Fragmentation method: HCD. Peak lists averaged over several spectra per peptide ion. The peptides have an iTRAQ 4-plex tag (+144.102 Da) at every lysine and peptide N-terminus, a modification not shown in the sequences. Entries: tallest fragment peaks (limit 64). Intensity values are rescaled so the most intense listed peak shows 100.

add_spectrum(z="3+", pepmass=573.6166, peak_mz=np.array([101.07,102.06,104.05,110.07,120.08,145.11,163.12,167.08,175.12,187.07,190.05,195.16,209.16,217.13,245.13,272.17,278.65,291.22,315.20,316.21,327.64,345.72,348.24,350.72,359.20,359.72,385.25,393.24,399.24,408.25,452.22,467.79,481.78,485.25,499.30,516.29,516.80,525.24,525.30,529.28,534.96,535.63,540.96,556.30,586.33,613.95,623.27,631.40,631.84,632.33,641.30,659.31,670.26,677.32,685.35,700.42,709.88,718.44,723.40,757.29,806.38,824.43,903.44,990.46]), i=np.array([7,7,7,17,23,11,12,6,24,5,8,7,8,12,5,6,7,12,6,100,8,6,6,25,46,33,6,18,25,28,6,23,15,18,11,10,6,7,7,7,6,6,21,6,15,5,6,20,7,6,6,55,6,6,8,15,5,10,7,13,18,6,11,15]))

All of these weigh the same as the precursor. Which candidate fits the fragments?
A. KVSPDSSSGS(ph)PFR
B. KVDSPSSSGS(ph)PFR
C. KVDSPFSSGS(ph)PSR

Candidate C.

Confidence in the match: almost certain, 98%
Fragment matches: 120.08 [imm. F]; 145.11 [intact tag]; 175.12 [y1]; 209.16 [b1 2+]; 245.13 [y2-NH3]; 316.21 [b3 2+]; 350.72 [b4-H2O 2+]; 359.20 [y3]; 359.72 [b4 2+]; 399.24 [b5-H2O 2+]; 408.25 [b5 2+]; 452.22 [y9-H3PO4 2+]; 481.78 [b6 2+]; 485.25 [y5-H3PO4]; 516.29 [b7-H2O 2+]; 516.80 [b7-H2O 2+ 13C]; 525.30 [b7 2+]; 540.96 [p-H3PO4 3+]; 631.40 [b3]; 631.84 [b10-H3PO4 2+]; 659.31 [y7-H3PO4]; 670.26 [y6]; 700.42 [b4-H2O]; 718.44 [b4]; 757.29 [y7]; 806.38 [y8-H3PO4]; 903.44 [y9-H3PO4]; 990.46 [y10-H3PO4]